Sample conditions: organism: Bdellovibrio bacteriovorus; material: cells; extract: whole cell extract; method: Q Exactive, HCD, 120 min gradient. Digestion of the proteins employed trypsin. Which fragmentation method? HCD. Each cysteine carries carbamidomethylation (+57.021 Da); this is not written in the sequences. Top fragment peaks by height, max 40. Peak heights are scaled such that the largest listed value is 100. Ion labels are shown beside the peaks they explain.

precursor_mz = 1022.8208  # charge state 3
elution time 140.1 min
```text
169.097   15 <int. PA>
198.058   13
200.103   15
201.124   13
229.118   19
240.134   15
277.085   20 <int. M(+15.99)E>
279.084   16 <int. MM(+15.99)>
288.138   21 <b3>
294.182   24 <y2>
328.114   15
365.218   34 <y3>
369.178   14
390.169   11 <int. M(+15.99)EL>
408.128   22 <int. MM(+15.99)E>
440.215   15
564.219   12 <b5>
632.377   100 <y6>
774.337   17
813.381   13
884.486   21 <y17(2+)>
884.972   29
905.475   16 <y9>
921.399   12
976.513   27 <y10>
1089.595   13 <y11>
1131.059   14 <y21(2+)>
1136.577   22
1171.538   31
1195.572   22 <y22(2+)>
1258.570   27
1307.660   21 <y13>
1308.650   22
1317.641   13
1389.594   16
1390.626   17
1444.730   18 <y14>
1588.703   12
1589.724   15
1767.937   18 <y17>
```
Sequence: GVMM(+15.99)ELEDCAFPLLHSMIATGDPAVAFK (confidence 0.80); alternatively GVM(+15.99)MELEDCAFPLLHSMIATGDPAVAFK (confidence 0.05)
The site of the modification is ambiguous.
Taxon: Bdellovibrio bacteriovorus